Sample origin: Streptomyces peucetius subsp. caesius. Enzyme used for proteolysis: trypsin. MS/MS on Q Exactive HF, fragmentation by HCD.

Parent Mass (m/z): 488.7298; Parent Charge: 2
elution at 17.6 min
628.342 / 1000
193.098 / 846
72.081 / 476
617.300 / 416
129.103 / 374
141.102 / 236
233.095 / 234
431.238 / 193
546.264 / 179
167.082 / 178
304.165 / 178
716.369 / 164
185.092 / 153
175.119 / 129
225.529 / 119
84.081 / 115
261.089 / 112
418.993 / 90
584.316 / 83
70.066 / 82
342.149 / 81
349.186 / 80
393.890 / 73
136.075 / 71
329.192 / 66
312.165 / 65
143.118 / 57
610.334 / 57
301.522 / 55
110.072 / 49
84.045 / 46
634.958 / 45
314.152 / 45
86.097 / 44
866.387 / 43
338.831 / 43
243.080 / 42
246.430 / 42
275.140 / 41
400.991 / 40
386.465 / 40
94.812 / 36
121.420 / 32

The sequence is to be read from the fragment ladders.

The precursor, m/z 488.7298 with charge state 2+, has neutral mass 975.445 Da.

y series read C-terminus first; origin at water plus a proton (19.018):
y1 175.119: +156.101 = R
y3 431.238: +256.119 = a gap consistent with Q + Q
y4 546.264: +115.026 = D
y5 617.300: +71.036 = A
y6 716.369: +99.069 = V
Remaining mass between the last y ion and MH+: 260.08 = a mass that would fit E + M

Putting the steps together: {260.08}VAD{256.119}R. This is not a full sequence.

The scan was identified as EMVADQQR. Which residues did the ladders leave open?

260.08 = EM (calculated 260.083)
256.119 = QQ (calculated 256.117)
The whole peptide comes to 975.444 Da, against 975.445 measured.

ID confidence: secure
Interpreted peaks: [(72.081, "imm V"), (84.045, "imm E-H2O"), (175.119, "y1"), (233.095, "a2"), (243.080, "b2-H2O"), (261.089, "b2"), (342.149, "b3-H2O"), (431.238, "y3"), (546.264, "y4"), (617.300, "y5"), (716.369, "y6")]